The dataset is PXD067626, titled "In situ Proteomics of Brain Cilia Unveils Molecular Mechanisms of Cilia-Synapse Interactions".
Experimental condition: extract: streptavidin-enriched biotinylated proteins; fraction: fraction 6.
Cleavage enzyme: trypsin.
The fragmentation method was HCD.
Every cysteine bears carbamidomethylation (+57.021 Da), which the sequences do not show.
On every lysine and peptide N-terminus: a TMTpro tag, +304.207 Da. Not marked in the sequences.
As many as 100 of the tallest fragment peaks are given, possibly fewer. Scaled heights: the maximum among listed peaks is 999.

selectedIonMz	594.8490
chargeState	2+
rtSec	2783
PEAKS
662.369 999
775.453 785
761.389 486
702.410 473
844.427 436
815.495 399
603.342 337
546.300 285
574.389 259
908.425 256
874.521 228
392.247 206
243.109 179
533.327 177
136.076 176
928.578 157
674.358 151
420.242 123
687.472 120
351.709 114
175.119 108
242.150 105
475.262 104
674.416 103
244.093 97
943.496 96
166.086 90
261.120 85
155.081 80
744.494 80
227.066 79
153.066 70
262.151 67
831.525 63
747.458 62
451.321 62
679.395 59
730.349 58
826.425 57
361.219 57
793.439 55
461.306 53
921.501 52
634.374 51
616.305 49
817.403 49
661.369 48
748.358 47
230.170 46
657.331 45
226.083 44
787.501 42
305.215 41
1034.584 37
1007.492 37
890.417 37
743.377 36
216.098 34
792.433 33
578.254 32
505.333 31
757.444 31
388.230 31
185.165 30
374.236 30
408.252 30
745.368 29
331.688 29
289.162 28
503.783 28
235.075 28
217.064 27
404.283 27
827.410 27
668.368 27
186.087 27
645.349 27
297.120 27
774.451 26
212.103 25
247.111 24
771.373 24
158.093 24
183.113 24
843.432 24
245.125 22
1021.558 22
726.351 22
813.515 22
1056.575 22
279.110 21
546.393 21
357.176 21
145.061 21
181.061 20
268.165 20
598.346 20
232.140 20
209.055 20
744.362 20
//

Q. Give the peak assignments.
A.
mz,ion
261.120,y2+ +QN
392.247,b1+ +S
603.342,b3+ +PN
702.410,b4+ +V
815.495,b5+ +L
928.578,b6+ +L
243.109,y2-H2O+
244.093,y2-NH3+
357.176,y3-NH3+
461.306,a2+
674.416,a4+
787.501,a5+
305.215,tag ion

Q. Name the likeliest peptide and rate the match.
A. SPNVLLQN
Estimated confidence: 0.95

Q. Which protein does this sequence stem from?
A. Gamma-tubulin complex component 3 (Tubgcp3, P58854), residues 8 to 15; the same sequence is also encoded elsewhere (other genes: 1).